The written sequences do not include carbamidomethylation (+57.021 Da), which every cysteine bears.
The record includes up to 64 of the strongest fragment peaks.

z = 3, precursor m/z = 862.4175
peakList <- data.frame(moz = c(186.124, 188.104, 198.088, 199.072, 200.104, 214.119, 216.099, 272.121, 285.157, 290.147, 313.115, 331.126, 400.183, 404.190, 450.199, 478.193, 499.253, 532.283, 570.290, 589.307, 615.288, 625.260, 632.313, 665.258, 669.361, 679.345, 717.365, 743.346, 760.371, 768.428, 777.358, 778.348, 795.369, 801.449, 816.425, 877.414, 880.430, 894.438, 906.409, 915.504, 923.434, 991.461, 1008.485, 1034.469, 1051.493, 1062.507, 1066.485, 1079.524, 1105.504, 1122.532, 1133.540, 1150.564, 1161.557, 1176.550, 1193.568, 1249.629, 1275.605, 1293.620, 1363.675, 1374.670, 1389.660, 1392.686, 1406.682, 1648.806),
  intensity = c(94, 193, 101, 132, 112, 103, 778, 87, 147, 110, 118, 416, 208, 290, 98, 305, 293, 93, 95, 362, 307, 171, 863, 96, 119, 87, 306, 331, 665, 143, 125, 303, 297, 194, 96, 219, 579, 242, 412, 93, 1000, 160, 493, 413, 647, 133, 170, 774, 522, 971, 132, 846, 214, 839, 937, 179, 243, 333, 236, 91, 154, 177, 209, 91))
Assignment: unknown
Precursor neutral mass: 2584.231 Da

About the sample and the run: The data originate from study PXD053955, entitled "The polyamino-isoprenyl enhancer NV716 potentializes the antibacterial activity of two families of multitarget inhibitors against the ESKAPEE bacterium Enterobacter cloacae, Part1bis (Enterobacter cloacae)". The sample comes from Enterobacter cloacae. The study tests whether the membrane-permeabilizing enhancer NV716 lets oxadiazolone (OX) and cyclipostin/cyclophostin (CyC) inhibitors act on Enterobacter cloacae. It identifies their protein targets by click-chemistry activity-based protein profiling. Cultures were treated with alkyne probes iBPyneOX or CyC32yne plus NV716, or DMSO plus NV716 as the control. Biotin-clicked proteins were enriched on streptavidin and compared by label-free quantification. Recorded for this sample: strain: ATCC 23355; material: cell lysate; extract: streptavidin enrichment of click-labelled proteins. Digestion of the proteins employed trypsin. Spectrometer: Q Exactive Plus. The peak lists were processed by MaxQuant, which moves fragments of known charge to their 1+ m/z.